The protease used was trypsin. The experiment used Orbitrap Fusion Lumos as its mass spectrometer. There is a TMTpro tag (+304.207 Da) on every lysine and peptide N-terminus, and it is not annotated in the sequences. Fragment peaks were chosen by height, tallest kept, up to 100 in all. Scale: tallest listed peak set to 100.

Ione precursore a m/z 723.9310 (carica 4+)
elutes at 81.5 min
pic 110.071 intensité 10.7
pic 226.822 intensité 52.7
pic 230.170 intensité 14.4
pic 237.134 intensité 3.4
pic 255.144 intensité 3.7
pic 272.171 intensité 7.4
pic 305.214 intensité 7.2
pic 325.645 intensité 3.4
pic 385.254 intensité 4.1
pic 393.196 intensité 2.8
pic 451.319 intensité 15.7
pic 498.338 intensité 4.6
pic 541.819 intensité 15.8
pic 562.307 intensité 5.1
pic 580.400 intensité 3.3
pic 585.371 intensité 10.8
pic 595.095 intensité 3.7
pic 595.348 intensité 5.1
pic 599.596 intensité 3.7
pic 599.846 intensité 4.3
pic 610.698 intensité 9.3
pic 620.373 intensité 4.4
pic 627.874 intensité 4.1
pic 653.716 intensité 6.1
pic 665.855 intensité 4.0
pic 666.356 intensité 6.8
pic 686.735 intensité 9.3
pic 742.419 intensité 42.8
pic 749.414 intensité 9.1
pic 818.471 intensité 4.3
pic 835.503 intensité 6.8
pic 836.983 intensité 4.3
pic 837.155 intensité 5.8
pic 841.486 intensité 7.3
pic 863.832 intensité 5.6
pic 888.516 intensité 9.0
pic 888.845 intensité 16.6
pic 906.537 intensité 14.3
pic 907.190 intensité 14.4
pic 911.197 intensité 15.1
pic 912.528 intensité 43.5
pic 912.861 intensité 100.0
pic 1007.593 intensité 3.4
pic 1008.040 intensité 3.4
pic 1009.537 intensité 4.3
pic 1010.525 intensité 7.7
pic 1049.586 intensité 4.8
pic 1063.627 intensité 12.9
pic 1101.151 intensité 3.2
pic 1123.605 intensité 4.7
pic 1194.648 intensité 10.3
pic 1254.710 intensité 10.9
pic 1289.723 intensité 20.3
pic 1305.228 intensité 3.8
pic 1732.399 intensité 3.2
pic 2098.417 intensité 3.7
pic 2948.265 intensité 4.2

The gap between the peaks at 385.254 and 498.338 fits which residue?
The distance between the peaks is 113.084, which fits the residue mass of leucine or isoleucine (L/I), 113.084.

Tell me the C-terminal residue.
Arginine [R].

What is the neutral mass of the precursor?
Result 2891.695 Da; calc: (m/z − 1.00728) × 4.

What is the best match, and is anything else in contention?
TEKDSLKDEVLHSLLPR
Reliability: firm, 99%

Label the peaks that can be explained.
y2 272.171
y3 385.254
y4 498.338
y5 585.371
y7 835.503
y9 1063.627
b4^2 541.819
b8^3 610.698
b9^3 653.716
b10^3 686.735
b14^2 1254.710
y2-NH3 255.144
b8-H2O^2 906.537
imm. H 110.071
cleaved tag 305.214

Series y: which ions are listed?
y2, y3, y4, y5, y7 and y9.

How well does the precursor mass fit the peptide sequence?
The m/z calculates to 723.9298, so the error is +1.6 ppm.

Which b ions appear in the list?
b4, b8, b9, b10 and b14.